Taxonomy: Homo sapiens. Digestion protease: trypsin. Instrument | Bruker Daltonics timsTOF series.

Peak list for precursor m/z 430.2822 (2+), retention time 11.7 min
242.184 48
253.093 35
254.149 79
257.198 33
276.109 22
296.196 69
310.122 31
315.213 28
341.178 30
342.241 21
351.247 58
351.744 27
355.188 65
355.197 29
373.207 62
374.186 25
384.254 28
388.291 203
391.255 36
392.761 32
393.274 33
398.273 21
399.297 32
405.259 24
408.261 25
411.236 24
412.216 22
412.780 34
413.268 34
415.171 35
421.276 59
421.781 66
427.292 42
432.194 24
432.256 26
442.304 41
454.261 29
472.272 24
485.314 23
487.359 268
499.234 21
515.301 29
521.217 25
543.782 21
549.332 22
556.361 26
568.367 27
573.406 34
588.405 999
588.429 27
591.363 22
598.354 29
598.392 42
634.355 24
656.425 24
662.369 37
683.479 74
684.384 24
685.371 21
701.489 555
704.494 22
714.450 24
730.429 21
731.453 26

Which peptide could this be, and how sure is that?
GTLTVLKK
Probability correct: 0.95

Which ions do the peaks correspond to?
388.291: y3
487.359: y4
588.405: y5
701.489: y6
351.247: y6^2
373.207: b4
472.272: b5
257.198: y2-H2O
683.479: y6-H2O
342.241: y6-H2O^2
254.149: b3-H2O
355.197: b4-H2O
454.261: b5-H2O
421.276: p-H2O^2
242.184: LK internal
427.292: LTVL internal

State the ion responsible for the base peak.
Peak at m/z 588.405, assigned y5: the last 5 residues (TVLKK), charge 1+.

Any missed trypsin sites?
Count: 1. Location: after K7.

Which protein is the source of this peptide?
LIM domain and actin-binding protein 1 (LIMA1, Q9UHB6), residues 67 to 74.